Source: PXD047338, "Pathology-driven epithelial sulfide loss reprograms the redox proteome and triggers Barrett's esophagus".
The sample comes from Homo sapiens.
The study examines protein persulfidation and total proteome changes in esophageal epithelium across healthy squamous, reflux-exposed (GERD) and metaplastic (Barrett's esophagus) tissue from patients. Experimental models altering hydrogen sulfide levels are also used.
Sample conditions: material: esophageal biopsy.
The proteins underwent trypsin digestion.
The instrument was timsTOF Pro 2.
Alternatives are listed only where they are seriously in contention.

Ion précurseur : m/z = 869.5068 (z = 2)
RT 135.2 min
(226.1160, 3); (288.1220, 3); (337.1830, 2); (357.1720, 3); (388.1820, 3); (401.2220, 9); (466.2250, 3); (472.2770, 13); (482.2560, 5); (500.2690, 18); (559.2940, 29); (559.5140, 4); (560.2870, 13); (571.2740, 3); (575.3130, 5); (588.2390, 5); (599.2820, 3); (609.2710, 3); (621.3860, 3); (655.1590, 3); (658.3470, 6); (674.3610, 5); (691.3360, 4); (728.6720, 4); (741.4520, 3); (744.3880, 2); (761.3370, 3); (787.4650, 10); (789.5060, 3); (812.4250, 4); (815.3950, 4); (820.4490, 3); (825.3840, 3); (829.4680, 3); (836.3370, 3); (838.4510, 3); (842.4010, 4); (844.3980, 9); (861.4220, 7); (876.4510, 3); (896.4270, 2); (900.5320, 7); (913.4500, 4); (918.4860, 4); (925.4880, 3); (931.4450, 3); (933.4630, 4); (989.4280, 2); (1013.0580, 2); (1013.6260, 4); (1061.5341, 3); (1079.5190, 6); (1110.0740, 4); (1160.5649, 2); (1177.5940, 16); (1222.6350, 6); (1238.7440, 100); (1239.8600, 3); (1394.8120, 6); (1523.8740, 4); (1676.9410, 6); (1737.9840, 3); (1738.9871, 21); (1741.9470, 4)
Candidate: ITEGVPQLLIVLTADR
Posterior probability: 0.90
Modified residues: none
Molecular formula: C78H136N20O24
Intensity explained: 37%
Bond coverage: 5 of 15
Species: Homo sapiens
Observed mass: 1736.999 Da
Stretches of unproven order: I1-T2, E3-V5, P6-Q7, I10-V11, L12-R16
Explained peaks:
ion	m/z
y5	575.3130
y7	787.4650
y9	1013.6260
y11	1238.7440
y14	1523.8740
b5	500.2690
b5-18	482.2560
b8-18	820.4490
a5	472.2770